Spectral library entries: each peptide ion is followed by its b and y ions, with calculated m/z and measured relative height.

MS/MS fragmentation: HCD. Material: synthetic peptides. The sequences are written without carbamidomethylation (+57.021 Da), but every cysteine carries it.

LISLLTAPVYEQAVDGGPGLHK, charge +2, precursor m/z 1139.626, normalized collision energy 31
1566.7911:1.00[y15] 665.3729:0.61[y7] 314.2074:0.36[b3] 427.2915:0.28[b4] 1637.8282:0.24[y16] 780.3999:0.22[y8] 1370.6699:0.20[y13] 1738.8759:0.20[y17] 227.1754:0.17[b2] 551.3300:0.17[y5]
950.5054:0.16[y10] 879.4683:0.11[y9] 1207.6066:0.11[y12] 284.1717:0.10[y2] 783.8992:0.09[y15++] 147.1128:0.07[y1]

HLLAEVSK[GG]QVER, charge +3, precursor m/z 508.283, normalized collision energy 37
531.2885:1.00[y4] 251.1503:0.80[b2] 403.2299:0.79[y3] 564.3140:0.77[b5] 860.4584:0.62[y6] 175.1190:0.51[y1] 435.2714:0.39[b4] 304.1616:0.30[y2] 663.3824:0.26[b6] 773.4265:0.24[y5]
364.2343:0.23[b3] 332.1949:0.16[b6++] 959.5269:0.12[y7] 750.4145:0.08[b7] 1159.6066:0.07[y9] 387.2169:0.05[y5++] 1088.5695:0.05[y8] 430.7329:0.04[y6++]

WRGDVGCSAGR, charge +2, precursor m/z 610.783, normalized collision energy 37
878.3785:1.00[y9] 706.3301:0.92[y7] 175.1190:0.65[y1] 515.2361:0.62[b4] 607.2617:0.35[y6] 343.1877:0.27[b2] 517.7435:0.15[y10++] 671.3260:0.15[b6] 989.4258:0.15[b9] 1046.4473:0.15[b10]
821.3571:0.12[y8] 831.3566:0.12[b7] 232.1404:0.08[y2] 303.1775:0.08[y3] 390.2096:0.08[y4] 614.3045:0.08[b5] 918.3887:0.08[b8]

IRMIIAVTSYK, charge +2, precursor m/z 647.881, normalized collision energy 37
698.4382:1.00[b6] 147.1128:0.75[y1] 797.5066:0.55[b7] 310.1761:0.54[y2] 985.5863:0.53[b9] 397.2082:0.31[y3] 498.2558:0.25[y4] 898.5543:0.23[b8] 627.4011:0.22[b5] 514.3170:0.12[b4]
449.7808:0.07[b8++] 1148.6497:0.07[b10] 781.4454:0.06[y7] 270.1924:0.05[b2] 349.7227:0.05[b6++] 399.2569:0.05[b7++] 668.3614:0.04[y6] 1025.5699:0.04[y9]

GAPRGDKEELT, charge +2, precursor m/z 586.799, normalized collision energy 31
527.2698:1.00[b10++] 470.7278:0.72[b9++] 940.4483:0.34[b9] 811.4057:0.25[b8] 406.2065:0.24[b8++] 554.2681:0.21[b6] 682.3631:0.21[b7] 233.1496:0.19[y2] 129.0659:0.18[b2] 522.7697:0.11[y9++]
120.0655:0.07[y1] 382.2197:0.06[b4] 341.6852:0.05[b7++]